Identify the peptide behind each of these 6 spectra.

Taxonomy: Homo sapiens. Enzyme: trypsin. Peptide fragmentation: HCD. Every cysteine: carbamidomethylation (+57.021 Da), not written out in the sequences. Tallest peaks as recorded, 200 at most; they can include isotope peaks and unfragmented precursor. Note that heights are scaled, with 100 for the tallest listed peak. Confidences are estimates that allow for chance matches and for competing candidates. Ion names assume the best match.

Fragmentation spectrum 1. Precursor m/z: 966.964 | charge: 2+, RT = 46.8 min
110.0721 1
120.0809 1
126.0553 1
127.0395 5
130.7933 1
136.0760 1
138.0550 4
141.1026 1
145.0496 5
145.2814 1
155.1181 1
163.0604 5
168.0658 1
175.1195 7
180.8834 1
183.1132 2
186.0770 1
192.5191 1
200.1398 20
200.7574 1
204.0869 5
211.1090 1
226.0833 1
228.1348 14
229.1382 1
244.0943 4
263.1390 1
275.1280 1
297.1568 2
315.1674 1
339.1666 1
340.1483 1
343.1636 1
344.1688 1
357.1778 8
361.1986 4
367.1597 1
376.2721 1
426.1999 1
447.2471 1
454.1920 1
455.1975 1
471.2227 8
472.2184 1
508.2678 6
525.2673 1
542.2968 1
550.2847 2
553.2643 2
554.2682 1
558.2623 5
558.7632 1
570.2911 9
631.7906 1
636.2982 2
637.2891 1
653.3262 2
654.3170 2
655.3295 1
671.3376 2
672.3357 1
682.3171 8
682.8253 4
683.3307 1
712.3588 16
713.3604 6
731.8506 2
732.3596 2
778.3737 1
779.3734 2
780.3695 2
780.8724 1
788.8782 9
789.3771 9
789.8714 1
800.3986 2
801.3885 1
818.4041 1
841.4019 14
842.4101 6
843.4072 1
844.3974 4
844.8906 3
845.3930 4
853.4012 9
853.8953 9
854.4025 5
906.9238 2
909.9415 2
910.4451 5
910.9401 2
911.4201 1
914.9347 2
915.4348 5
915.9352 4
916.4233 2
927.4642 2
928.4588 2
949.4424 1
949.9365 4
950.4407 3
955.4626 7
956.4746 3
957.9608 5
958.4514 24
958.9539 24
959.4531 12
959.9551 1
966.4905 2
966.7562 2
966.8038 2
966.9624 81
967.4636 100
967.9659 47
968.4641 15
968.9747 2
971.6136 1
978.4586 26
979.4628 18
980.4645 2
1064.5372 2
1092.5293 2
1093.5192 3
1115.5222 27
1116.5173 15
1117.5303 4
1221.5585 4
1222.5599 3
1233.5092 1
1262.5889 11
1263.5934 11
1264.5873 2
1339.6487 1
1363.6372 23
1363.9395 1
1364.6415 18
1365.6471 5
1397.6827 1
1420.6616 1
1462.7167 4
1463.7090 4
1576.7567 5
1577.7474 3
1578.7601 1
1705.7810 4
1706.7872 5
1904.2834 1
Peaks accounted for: 175.1195 [y1 +R], 361.1986 [y2 +W], 508.2678 [y3 +F], 655.3295 [y4 +F], 712.3588 [y5 +G], 841.4019 [y6 +E], 978.4586 [y7 +H], 1115.5222 [y8 +H], 558.2623 [y8^2], 1262.5889 [y9 +F], 631.7906 [y9^2], 1363.6372 [y10 +T], 682.3171 [y10^2], 1462.7167 [y11 +V], 731.8506 [y11^2], 1576.7567 [y12 +N], 788.8782 [y12^2], 1705.7810 [y13 +E], 853.4012 [y13^2], 909.9415 [y14^2 +I], 228.1348 [b2 +NI], 357.1778 [b3 +E], 471.2227 [b4 +N], 570.2911 [b5 +V], 671.3376 [b6 +T], 818.4041 [b7 +F], 955.4626 [b8 +H], 1092.5293 [b9 +H], 1221.5585 [b10 +E], 344.1688 [y2-NH3], 780.3695 [y12-NH3^2], 844.3974 [y13-H2O^2], 211.1090 [b2-NH3], 339.1666 [b3-H2O], 340.1483 [b3-NH3], 454.1920 [b4-NH3], 553.2643 [b5-NH3], 653.3262 [b6-H2O], 654.3170 [b6-NH3], 800.3986 [b7-H2O], 801.3885 [b7-NH3], 200.1398 [a2], 542.2968 [a5], 927.4642 [a8], 1064.5372 [a9], 957.9608 [precursor-H2O^2], 958.4514 [precursor-NH3^2], 966.9624 [precursor^2], 226.0833 [EN-H2O internal], 244.0943 [EN internal], 275.1280 [HH internal], 297.1568 [NVT-H2O internal], 315.1674 [NVT internal], 343.1636 [ENV internal], 110.0721 [H immonium], 120.0809 [F immonium], 229.1382 [b2 13C], 554.2682 [b5-NH3 13C], 558.7632 [y8^2 13C], 672.3357 [b6 13C], 713.3604 [y5 13C], 780.8724 [y12-NH3^2 13C], 789.3771 [y12^2 13C], 842.4101 [y6 13C], 843.4072 [y6 13C2], 853.8953 [y13^2 13C], 854.4025 [y13^2 13C2], 956.4746 [b8 13C], 958.9539 [precursor-NH3^2 13C], 959.4531 [precursor-NH3^2 13C2], 959.9551 [precursor-NH3^2 13C3], 967.4636 [precursor^2 13C], 967.9659 [precursor^2 13C2], 968.4641 [precursor^2 13C3], 979.4628 [y7 13C], 980.4645 [y7 13C2], 1116.5173 [y8 13C], 1117.5303 [y8 13C2], 1222.5599 [b10 13C], 1263.5934 [y9 13C], 1264.5873 [y9 13C2], 1364.6415 [y10 13C], 1365.6471 [y10 13C2], 1463.7090 [y11 13C], 1577.7474 [y12 13C], 1578.7601 [y12 13C2], 1706.7872 [y13 13C]
Suggested sequence: NIENVTFHHEGFFWR (confidence 0.99)
Organism: Homo sapiens
Precursor neutral mass: 1931.913 Da

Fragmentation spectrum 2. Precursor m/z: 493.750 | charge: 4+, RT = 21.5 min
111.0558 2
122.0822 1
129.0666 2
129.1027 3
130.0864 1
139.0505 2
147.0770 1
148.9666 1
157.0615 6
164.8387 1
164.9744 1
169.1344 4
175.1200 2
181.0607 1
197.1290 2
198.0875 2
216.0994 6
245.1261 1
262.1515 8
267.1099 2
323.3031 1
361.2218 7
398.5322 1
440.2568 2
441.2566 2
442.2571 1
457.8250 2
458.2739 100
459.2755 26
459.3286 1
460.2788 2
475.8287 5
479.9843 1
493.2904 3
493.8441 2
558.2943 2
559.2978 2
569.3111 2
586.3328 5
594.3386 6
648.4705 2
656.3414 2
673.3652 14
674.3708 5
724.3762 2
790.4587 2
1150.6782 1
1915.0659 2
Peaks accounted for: 175.1200 [y1 +R], 262.1515 [y2 +S], 361.2218 [y3 +V], 458.2739 [y4 +P], 586.3328 [y5 +Q], 673.3652 [y6 +S], 594.3386 [b5], 790.4587 [b7 +PV], 245.1261 [y2-NH3], 569.3111 [y5-NH3], 656.3414 [y6-NH3], 169.1344 [PV-CO internal], 197.1290 [PV internal], 198.0875 [SQ-H2O internal], 216.0994 [SQ internal], 459.2755 [y4 13C], 460.2788 [y4 13C2], 674.3708 [y6 13C]
Suggested sequence: KLNHTPVSTM[Oxidation]SSSQPVSR (confidence 0.90)
Organism: Homo sapiens
Precursor neutral mass: 1970.971 Da

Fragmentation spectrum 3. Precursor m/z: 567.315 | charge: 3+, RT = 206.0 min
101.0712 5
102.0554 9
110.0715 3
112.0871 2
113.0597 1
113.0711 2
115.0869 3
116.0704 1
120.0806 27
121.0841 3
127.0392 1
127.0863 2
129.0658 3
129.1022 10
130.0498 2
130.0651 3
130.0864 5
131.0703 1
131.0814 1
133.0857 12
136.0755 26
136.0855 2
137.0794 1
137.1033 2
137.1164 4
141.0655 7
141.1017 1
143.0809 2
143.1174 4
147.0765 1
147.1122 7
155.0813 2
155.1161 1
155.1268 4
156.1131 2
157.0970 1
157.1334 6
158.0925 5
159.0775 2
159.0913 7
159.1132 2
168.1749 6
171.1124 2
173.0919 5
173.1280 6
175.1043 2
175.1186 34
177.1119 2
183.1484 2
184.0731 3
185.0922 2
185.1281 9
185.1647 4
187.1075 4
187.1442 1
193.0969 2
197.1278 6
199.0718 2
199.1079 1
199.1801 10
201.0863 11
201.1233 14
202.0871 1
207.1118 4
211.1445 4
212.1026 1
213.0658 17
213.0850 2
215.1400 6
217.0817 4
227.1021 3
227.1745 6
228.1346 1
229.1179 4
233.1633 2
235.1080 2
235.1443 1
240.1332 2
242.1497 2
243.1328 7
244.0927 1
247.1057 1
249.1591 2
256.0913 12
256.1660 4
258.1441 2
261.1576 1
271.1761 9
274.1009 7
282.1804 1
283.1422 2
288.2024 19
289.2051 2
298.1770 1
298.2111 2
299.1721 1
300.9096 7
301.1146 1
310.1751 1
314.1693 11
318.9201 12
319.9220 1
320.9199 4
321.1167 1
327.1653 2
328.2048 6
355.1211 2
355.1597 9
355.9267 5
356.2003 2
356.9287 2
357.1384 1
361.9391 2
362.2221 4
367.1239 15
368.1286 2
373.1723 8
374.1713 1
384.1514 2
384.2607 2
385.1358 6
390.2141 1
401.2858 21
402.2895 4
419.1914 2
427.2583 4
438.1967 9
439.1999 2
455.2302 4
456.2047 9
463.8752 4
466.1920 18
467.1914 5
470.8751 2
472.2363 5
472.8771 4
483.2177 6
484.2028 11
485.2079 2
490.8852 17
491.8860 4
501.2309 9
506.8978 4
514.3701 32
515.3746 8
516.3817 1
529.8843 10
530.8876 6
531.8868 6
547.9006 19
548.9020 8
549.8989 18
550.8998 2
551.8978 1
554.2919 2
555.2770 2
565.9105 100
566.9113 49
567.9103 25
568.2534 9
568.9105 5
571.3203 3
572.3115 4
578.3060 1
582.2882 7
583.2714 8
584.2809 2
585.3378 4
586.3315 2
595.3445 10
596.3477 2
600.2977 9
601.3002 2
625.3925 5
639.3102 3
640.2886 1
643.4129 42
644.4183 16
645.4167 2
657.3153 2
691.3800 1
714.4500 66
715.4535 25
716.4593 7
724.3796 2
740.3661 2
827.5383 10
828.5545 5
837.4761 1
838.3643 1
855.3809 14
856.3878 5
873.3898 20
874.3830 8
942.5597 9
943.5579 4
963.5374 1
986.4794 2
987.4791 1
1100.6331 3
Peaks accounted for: 175.1186 [y1 +R], 288.2024 [y2 +L], 401.2858 [y3 +L], 514.3701 [y4 +L], 643.4129 [y5 +E], 714.4500 [y6 +A], 827.5383 [y7 +I], 942.5597 [y8 +D], 1100.6331 [y10 +GT], 244.0927 [b2 +QN[Deamidated]], 301.1146 [b3 +G], 501.2309 [b5 +TV], 600.2977 [b6 +V], 657.3153 [b7 +G], 873.3898 [b9 +TD], 986.4794 [b10 +I], 158.0925 [y1-NH3], 271.1761 [y2-NH3], 384.2607 [y3-NH3], 384.1514 [b4-H2O], 385.1358 [b4-NH3], 483.2177 [b5-H2O], 484.2028 [b5-NH3], 582.2882 [b6-H2O], 583.2714 [b6-NH3], 639.3102 [b7-H2O], 640.2886 [b7-NH3], 855.3809 [b9-H2O], 101.0712 [a1], 240.1332 [GTV-H2O internal], 256.0913 [N[Deamidated]GT-H2O internal], 256.1660 [VVG internal], 258.1441 [GTV internal], 274.1009 [N[Deamidated]GT internal], 314.1693 [IAE internal], 373.1723 [N[Deamidated]GTV internal], 102.0554 [E immonium], 112.0871 [R-NH3 immonium], 289.2051 [y2 13C], 402.2895 [y3 13C], 485.2079 [b5-NH3 13C], 515.3746 [y4 13C], 516.3817 [y4 13C2], 601.3002 [b6 13C], 644.4183 [y5 13C], 645.4167 [y5 13C2], 715.4535 [y6 13C], 716.4593 [y6 13C2], 856.3878 [b9-H2O 13C], 943.5579 [y8 13C], 987.4791 [b10 13C]
Suggested sequence: QN[Deamidated]GTVVGTDIAELLLR (confidence 0.99)
Organism: Homo sapiens
Precursor neutral mass: 1698.923 Da

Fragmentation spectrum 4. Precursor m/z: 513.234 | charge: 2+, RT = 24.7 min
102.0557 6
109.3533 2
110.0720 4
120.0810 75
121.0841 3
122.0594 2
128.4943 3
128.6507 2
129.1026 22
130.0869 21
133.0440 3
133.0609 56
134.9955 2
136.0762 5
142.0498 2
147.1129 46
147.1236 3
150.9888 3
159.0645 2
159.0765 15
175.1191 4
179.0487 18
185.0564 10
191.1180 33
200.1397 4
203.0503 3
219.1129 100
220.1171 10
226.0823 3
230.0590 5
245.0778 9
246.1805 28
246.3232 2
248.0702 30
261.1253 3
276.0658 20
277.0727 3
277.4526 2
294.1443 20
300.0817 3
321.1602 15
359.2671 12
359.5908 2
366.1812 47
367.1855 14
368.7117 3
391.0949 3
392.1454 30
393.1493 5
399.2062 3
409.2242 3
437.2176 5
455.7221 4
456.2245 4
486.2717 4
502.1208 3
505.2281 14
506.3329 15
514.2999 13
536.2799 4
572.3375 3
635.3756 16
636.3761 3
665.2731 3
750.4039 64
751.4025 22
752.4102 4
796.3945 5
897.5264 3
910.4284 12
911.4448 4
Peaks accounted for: 147.1129 [y1 +K], 246.1805 [y2 +V], 359.2671 [y3 +L], 506.3329 [y4 +F], 635.3756 [y5 +E], 750.4039 [y6 +D], 910.4284 [y7 +C], 455.7221 [y7^2], 276.0658 [b2 +N[Deamidated]C], 391.0949 [b3 +D], 129.1026 [y1-H2O], 130.0869 [y1-NH3], 502.1208 [b4-H2O], 248.0702 [a2], 245.0778 [DE internal], 392.1454 [DEF internal], 505.2281 [DEFL internal], 102.0557 [E immonium], 120.0810 [F immonium], 133.0440 [C(cam) immonium], 121.0841 [F immonium 13C], 393.1493 [DEF internal 13C], 456.2245 [y7^2 13C], 636.3761 [y5 13C], 751.4025 [y6 13C], 752.4102 [y6 13C2]
Suggested sequence: N[Deamidated]CDEFLVK (confidence 0.99)
Organism: Homo sapiens
Precursor neutral mass: 1024.453 Da

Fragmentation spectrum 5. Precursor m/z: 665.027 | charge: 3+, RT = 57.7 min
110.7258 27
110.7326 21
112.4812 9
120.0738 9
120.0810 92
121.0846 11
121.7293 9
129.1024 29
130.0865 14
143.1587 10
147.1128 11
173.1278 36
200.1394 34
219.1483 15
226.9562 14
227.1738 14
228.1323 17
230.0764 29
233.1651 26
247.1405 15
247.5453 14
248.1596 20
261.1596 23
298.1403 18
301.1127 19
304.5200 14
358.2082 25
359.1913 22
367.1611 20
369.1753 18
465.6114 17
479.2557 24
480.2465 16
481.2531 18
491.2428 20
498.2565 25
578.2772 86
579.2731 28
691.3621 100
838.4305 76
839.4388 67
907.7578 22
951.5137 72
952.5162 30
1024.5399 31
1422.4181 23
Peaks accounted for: 147.1128 [y1 +K], 248.1596 [y2 +T], 491.2428 [y4 +DQ], 578.2772 [y5 +S], 691.3621 [y6 +L], 838.4305 [y7 +F], 951.5137 [y8 +I], 129.1024 [y1-H2O], 130.0865 [y1-NH3], 358.2082 [y3-H2O], 359.1913 [y3-NH3], 498.2565 [b5-NH3], 200.1394 [NI-CO internal], 227.1738 [II internal], 228.1323 [NI internal], 230.0764 [DN internal], 233.1651 [IF-CO internal], 261.1596 [IF internal], 301.1127 [ADN internal], 120.0810 [F immonium], 121.0846 [F immonium 13C], 839.4388 [y7 13C], 952.5162 [y8 13C]
Suggested sequence: QATTIIADNIIFLSDQTK at M+1 (confidence 0.90)
Organism: Homo sapiens
Precursor neutral mass: 1992.059 Da (M+1 peak)

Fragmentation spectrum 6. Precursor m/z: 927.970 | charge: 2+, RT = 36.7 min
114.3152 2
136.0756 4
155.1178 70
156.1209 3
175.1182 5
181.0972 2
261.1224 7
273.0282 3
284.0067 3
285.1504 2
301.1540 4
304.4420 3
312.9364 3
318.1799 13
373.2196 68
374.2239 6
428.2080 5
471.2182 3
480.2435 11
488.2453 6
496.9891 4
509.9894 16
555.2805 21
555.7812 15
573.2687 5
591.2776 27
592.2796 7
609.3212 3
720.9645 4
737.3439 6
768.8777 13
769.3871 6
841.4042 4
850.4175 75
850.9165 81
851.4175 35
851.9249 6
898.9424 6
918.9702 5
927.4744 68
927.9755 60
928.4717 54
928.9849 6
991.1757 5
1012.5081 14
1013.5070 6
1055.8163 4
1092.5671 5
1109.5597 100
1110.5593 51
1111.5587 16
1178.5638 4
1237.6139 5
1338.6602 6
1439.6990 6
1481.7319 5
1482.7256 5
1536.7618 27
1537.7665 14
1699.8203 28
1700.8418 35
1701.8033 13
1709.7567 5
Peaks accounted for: 175.1182 [y1 +R], 373.2196 [y3 +PT], 488.2453 [y4 +D], 1012.5081 [y9], 1109.5597 [y10 +P], 555.2805 [y10^2], 1237.6139 [y11 +Q], 1338.6602 [y12 +T], 1439.6990 [y13 +T], 1536.7618 [y14 +P], 768.8777 [y14^2], 1699.8203 [y15 +Y], 850.4175 [y15^2], 1482.7256 [b13], 471.2182 [y4-NH3], 841.4042 [y15-H2O^2], 301.1540 [b2-H2O], 918.9702 [precursor-H2O^2], 261.1224 [YP internal], 136.0756 [Y immonium], 374.2239 [y3 13C], 555.7812 [y10^2 13C], 850.9165 [y15^2 13C], 851.4175 [y15^2 13C2], 851.9249 [y15^2 13C3], 1013.5070 [y9 13C], 1110.5593 [y10 13C], 1111.5587 [y10 13C2], 1537.7665 [y14 13C]
Suggested sequence: [Acetyl]-LYPTTQPPEQGLDPTR (confidence 0.99)
Organism: Homo sapiens
Precursor neutral mass: 1853.925 Da